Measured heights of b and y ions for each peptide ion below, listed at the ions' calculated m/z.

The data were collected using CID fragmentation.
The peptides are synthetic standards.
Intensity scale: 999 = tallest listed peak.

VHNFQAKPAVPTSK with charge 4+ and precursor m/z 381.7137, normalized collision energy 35
147.113 7 y_1+
176.092 1 b_3++
216.626 490 y_4++
234.145 11 y_2+
237.135 11 b_2+
249.627 4 b_4++
266.160 5 y_5++
276.504 1 y_8+++
301.679 3 y_6++
308.168 3 b_8+++
313.656 49 b_5++
331.847 20 b_9+++
335.193 33 y_3+
350.205 22 y_7++
351.178 5 b_3+
364.870 441 b_10+++
397.221 21 b_11+++
413.222 4 b_7++
414.253 405 y_8++
429.907 2 y_12+++
432.245 473 y_4+
449.771 22 y_9++
461.748 3 b_8++
475.593 2 y_13+++
497.267 999 b_9++
498.246 620 b_4+
513.801 4 y_10++
546.801 874 b_10++
595.327 3 b_11++
626.305 22 b_5+
697.342 45 b_6+
699.404 5 y_7+
825.437 1 b_7+
827.499 1 y_8+

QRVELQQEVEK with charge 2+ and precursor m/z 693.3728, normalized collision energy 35
276.155 267 y_2+
285.167 108 b_2+
313.685 6 b_5++
316.666 1 y_5++
375.224 334 y_3+
377.714 40 b_6++
384.235 44 b_3+
437.237 9 y_7++
441.743 112 b_7++
501.759 7 y_8++
504.266 165 y_4+
506.265 384 b_8++
513.278 380 b_4+
551.293 8 y_9++
555.799 105 b_9++
620.320 252 b_10++
626.362 338 b_5+
629.344 140 y_10++
632.325 170 y_5+
754.421 561 b_6+
760.384 118 y_6+
873.468 359 y_7+
882.479 360 b_7+
1002.510 103 y_8+
1011.522 996 b_8+
1101.579 234 y_9+
1110.590 999 b_9+
1239.633 754 b_10+
1257.680 105 y_10+

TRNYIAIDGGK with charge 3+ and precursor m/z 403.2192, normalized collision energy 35
131.081 2 y_3++
147.113 10 y_1+
188.595 1 y_4++
245.137 61 y_5++
258.156 4 b_2+
261.156 39 y_3+
268.135 48 b_4++
280.656 190 y_6++
324.677 750 b_5++
337.198 53 y_7++
360.195 220 b_6++
372.199 18 b_3+
376.183 137 y_4+
416.737 49 b_7++
418.729 1 y_8++
474.251 58 b_8++
475.751 2 y_9++
489.267 203 y_5+
531.272 6 b_10++
535.262 349 b_4+
560.304 999 y_6+
648.346 106 b_5+
673.388 16 y_7+
719.383 55 b_6+
836.451 1 y_8+

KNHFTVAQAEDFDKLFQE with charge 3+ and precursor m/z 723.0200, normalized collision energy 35
243.145 7 b_2+
264.140 1 b_4++
276.119 93 y_2+
332.687 3 y_5++
364.198 13 b_6++
380.204 10 b_3+
390.200 7 y_6++
399.716 18 b_7++
423.187 58 y_3+
463.735 62 y_7++
463.746 62 b_8++
499.264 140 b_9++
521.248 3 y_8++
527.273 23 b_4+
536.271 32 y_4+
563.786 132 b_10++
585.769 11 y_9++
621.288 189 y_10++
621.299 189 b_11++
628.320 23 b_5+
664.366 57 y_5+
685.317 19 y_11++
694.833 142 b_12++
727.389 18 b_6+
752.347 89 b_13++
770.370 6 y_13++
779.393 86 y_6+
798.426 47 b_7+
816.394 125 b_14++
820.894 10 y_14++
872.936 462 b_15++
894.428 17 y_15++
926.462 101 y_7+
926.484 101 b_8+
946.471 999 b_16++
962.957 12 y_16++
997.521 25 b_9+
1010.500 609 b_17++
1019.979 23 y_17++
1041.489 104 y_8+
1126.564 8 b_10+
1170.531 55 y_9+
1241.568 38 y_10+
1241.591 38 b_11+
1369.627 2 y_11+
1388.659 1 b_12+
1440.664 2 y_12+
1503.686 2 b_13+
1539.733 1 y_13+
1640.780 1 y_14+
1744.865 1 b_15+

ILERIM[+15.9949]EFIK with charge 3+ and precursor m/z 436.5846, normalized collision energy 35
147.113 11 y_1+
204.136 1 y_3++
227.175 156 b_2+
256.663 7 b_4++
260.197 11 y_2+
313.205 7 b_5++
342.175 14 y_5++
356.218 24 b_3+
386.723 35 b_6++
398.717 19 y_6++
407.265 32 y_3+
451.244 4 b_7++
476.768 69 y_7++
512.319 21 b_4+
524.778 21 b_8++
536.308 11 y_4+
541.289 999 y_8++
581.320 15 b_9++
625.403 16 b_5+
683.343 12 y_5+
772.439 31 b_6+
796.427 2 y_6+
901.481 1 b_7+
1048.550 6 b_8+

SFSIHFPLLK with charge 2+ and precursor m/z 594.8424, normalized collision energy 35
235.108 108 b_2+
260.197 53 y_2+
309.205 2 y_5++
322.140 130 b_3+
373.281 29 y_3+
377.734 296 y_6++
434.276 106 y_7++
435.224 56 b_4+
465.248 7 b_8++
470.334 489 y_4+
477.792 869 y_8++
521.790 18 b_9++
551.326 132 y_9++
572.283 318 b_5+
617.402 627 y_5+
719.351 293 b_6+
754.461 999 y_6+
816.404 15 b_7+
867.545 170 y_7+
929.488 171 b_8+
954.577 429 y_8+
1042.572 343 b_9+
1101.646 1 y_9+

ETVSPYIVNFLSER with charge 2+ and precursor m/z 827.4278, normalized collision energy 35
304.162 24 y_2+
330.166 26 b_3+
391.194 169 y_3+
417.198 90 b_4+
489.274 3 y_8++
504.278 136 y_4+
514.251 7 b_5+
570.806 23 y_9++
619.332 566 y_10++
651.346 96 y_5+
662.848 468 y_11++
677.314 37 b_6+
712.383 124 y_12++
762.906 49 y_13++
765.389 480 y_6+
790.398 124 b_7+
864.457 612 y_7+
889.467 58 b_8+
977.541 228 y_8+
1003.509 38 b_9+
1140.605 59 y_9+
1150.578 29 b_10+
1237.658 999 y_10+
1263.662 63 b_11+
1324.690 308 y_11+
1350.694 14 b_12+
1423.758 25 y_12+
1479.737 18 b_13+
1524.806 3 y_13+

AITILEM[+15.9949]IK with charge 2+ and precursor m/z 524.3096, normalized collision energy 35
185.128 167 b_2+
260.197 27 y_2+
286.176 167 b_3+
325.183 2 y_5++
399.260 163 b_4+
407.232 137 y_3+
432.249 475 y_7++
488.791 21 y_8++
512.344 240 b_5+
536.275 504 y_4+
641.387 77 b_6+
649.359 734 y_5+
762.443 302 y_6+
788.422 32 b_7+
863.491 999 y_7+
901.506 189 b_8+
976.575 1 y_8+

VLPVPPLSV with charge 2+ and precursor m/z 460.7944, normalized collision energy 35
205.118 95 y_2+
213.160 99 b_2+
310.213 36 b_3+
318.202 6 y_3+
409.281 665 b_4+
415.255 57 y_4+
506.334 53 b_5+
512.308 999 y_5+
603.386 2 b_6+
611.376 4 y_6+
708.429 175 y_7+
716.471 163 b_7+
803.503 106 b_8+
821.513 45 y_8+

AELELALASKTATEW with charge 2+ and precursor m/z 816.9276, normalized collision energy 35
314.171 48 b_3+
334.140 139 y_2+
435.187 264 y_3+
443.214 53 b_4+
447.222 1 y_8++
503.764 7 y_9++
506.225 138 y_4+
539.282 11 y_10++
556.298 131 b_5+
564.319 60 b_11++
599.838 245 b_12++
607.272 407 y_5+
627.335 500 b_6+
650.361 210 b_13++
660.346 6 y_12++
714.883 998 b_14++
735.367 852 y_6+
740.419 854 b_7+
781.409 17 y_14++
811.456 4 b_8+
822.399 531 y_7+
893.436 839 y_8+
898.488 741 b_9+
1006.520 445 y_9+
1026.583 559 b_10+
1077.557 235 y_10+
1127.631 407 b_11+
1190.642 71 y_11+
1198.668 999 b_12+
1299.715 800 b_13+
1319.684 19 y_12+
1428.758 612 b_14+
1432.768 7 y_13+

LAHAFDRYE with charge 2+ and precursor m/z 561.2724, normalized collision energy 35
185.128 2 b_2+
311.124 10 y_2+
322.187 107 b_3+
365.164 12 y_5++
393.224 73 b_4+
400.682 1 y_6++
406.214 19 b_7++
467.225 42 y_3+
469.212 999 y_7++
487.746 96 b_8++
504.730 91 y_8++
540.293 32 b_5+
582.252 53 y_4+
655.320 26 b_6+
729.320 207 y_5+
800.357 259 y_6+
811.421 16 b_7+
937.416 27 y_7+
974.484 8 b_8+
1008.453 2 y_8+

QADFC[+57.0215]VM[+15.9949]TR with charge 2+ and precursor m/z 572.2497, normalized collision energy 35
175.119 41 y_1+
200.103 50 b_2+
276.167 252 y_2+
315.130 50 b_3+
341.654 35 y_5++
415.188 270 y_6++
423.202 999 y_3+
462.198 256 b_4+
472.702 188 y_7++
508.220 31 y_8++
522.270 830 y_4+
622.229 45 b_5+
682.301 941 y_5+
721.297 60 b_6+
829.370 213 y_6+
868.333 36 b_7+
944.396 340 y_7+
969.380 21 b_8+
1015.434 21 y_8+

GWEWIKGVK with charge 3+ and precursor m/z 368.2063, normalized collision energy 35
147.113 9 y_1+
152.105 1 y_3++
216.152 240 y_4++
244.108 367 b_2+
246.181 4 y_2+
272.694 13 y_5++
303.203 28 y_3+
365.734 1 y_6++
373.151 2 b_3+
400.708 3 b_6++
430.255 999 y_7++
478.753 15 b_8++
523.295 28 y_8++
544.382 14 y_5+
559.230 4 b_4+
672.314 6 b_5+
730.461 1 y_6+
857.430 1 b_7+
859.504 1 y_7+
956.499 1 b_8+